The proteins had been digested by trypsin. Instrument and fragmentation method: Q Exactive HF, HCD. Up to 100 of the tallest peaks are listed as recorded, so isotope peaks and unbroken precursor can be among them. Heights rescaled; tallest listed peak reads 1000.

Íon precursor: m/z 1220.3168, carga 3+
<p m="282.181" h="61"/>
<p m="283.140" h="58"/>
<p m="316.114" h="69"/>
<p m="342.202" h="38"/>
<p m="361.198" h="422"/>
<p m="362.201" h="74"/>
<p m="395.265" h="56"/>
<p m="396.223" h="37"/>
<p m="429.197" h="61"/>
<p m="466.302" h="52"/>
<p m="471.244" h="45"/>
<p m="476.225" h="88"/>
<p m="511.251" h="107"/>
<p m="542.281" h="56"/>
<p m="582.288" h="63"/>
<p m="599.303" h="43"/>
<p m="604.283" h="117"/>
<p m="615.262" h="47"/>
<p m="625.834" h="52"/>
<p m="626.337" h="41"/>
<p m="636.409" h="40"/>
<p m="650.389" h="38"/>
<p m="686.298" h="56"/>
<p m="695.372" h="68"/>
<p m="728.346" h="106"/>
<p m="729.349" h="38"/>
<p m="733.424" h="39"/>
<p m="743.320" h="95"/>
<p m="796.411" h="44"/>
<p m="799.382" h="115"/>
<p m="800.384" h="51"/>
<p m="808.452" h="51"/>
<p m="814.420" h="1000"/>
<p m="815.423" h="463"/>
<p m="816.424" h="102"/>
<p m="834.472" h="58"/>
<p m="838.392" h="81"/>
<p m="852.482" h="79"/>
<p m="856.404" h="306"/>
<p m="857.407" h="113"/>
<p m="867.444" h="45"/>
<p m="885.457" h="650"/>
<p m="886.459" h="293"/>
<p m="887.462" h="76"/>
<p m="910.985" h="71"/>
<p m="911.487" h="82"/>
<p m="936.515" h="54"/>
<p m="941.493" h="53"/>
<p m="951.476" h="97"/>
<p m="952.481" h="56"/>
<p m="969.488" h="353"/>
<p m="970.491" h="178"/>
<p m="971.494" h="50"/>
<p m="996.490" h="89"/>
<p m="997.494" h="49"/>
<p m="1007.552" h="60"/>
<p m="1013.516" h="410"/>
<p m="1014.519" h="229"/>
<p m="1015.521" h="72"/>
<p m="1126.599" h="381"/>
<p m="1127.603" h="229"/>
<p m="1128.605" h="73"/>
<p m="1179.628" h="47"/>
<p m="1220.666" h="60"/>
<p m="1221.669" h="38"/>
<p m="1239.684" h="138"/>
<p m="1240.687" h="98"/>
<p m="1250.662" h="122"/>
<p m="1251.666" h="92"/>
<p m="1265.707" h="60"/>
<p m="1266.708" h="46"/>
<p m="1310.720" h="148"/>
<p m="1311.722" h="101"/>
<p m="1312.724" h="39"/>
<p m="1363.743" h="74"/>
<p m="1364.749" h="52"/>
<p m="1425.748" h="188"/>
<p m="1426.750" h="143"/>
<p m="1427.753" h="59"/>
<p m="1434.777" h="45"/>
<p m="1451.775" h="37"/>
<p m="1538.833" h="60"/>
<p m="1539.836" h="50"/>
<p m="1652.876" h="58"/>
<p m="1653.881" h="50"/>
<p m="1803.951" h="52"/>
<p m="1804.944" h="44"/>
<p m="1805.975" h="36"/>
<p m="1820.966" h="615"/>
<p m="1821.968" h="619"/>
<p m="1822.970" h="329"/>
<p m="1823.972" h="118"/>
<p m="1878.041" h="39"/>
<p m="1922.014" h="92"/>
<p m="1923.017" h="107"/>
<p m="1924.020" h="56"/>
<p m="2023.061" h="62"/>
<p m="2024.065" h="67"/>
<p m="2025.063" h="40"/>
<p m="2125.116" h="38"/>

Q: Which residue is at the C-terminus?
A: Arginine (R)

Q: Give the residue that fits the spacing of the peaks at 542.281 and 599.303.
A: The match is glycine (G): gap 57.022, residue mass 57.021.

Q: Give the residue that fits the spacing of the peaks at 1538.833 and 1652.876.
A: The interval measures 114.043 and matches asparagine (N), residue mass 114.043.

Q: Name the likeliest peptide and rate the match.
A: LIDEAGEAGLPLAIATTTTPANLDALLQAPLGADWR
Match confidence: 99%

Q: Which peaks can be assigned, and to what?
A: 282.181 -> internal-PLA | 283.140 -> internal-PAN | 316.114 -> internal-DEA | 342.202 -> b3 | 361.198 -> y2 | 362.201 -> y2 M+1 | 395.265 -> internal-LPLA | 396.223 -> internal-PANL | 429.197 -> internal-IDEA | 466.302 -> internal-PLAIA | 471.244 -> b4 | 476.225 -> y3 | 511.251 -> internal-PANLD | 542.281 -> b5 | 582.288 -> internal-PANLDA | 599.303 -> b6 | 604.283 -> y5 | 728.346 -> b7 | 729.349 -> b7 M+1 | 796.411 -> y7-H2O | 799.382 -> b8 | 800.384 -> b8 M+1 | 814.420 -> y7 | 815.423 -> y7 M+1 | 816.424 -> y7 M+2 | 838.392 -> b9-H2O | 856.404 -> b9 | 857.407 -> b9 M+1 | 867.444 -> y8-H2O | 885.457 -> y8 | 886.459 -> y8 M+1 | 887.462 -> y8 M+2 | 910.985 -> y17^2+ | 911.487 -> y17^2+ M+1 | 941.493 -> a10 | 951.476 -> b10-H2O | 952.481 -> b10-H2O M+1 | 969.488 -> b10 | 970.491 -> b10 M+1 | 971.494 -> b10 M+2 | 996.490 -> y9-NH3 | 997.494 -> y9-NH3 M+1 | 1013.516 -> y9 | 1014.519 -> y9 M+1 | 1015.521 -> y9 M+2 | 1126.599 -> y10 | 1127.603 -> y10 M+1 | 1128.605 -> y10 M+2 | 1179.628 -> b12 | 1239.684 -> y11 | 1240.687 -> y11 M+1 | 1250.662 -> b13 | 1251.666 -> b13 M+1 | 1310.720 -> y12 | 1311.722 -> y12 M+1 | 1312.724 -> y12 M+2 | 1363.743 -> b14 | 1364.749 -> b14 M+1 | 1425.748 -> y13 | 1426.750 -> y13 M+1 | 1427.753 -> y13 M+2 | 1434.777 -> b15 | 1538.833 -> y14 | 1539.836 -> y14 M+1 | 1652.876 -> y15 | 1653.881 -> y15 M+1 | 1803.951 -> y17-NH3 | 1804.944 -> y17-NH3 M+1 | 1820.966 -> y17 | 1821.968 -> y17 M+1 | 1822.970 -> y17 M+2 | 1823.972 -> y17 M+3 | 1922.014 -> y18 | 1923.017 -> y18 M+1 | 1924.020 -> y18 M+2 | 2023.061 -> y19 | 2024.065 -> y19 M+1 | 2025.063 -> y19 M+2

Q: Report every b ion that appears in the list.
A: b3, b4, b5, b6, b7, b8, b9, b10, b12, b13, b14 and b15.

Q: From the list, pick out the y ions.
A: y2, y3, y5, y7, y8, y9, y10, y11, y12, y13, y14, y15, y17, y18 and y19.

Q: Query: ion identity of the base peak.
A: For m/z 814.420, the assignment is y7: the last 7 residues (PLGADWR), charge 1+.

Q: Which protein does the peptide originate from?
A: Protein CbbY, chromosomal (cbbYC, P40119), residues 104 to 139.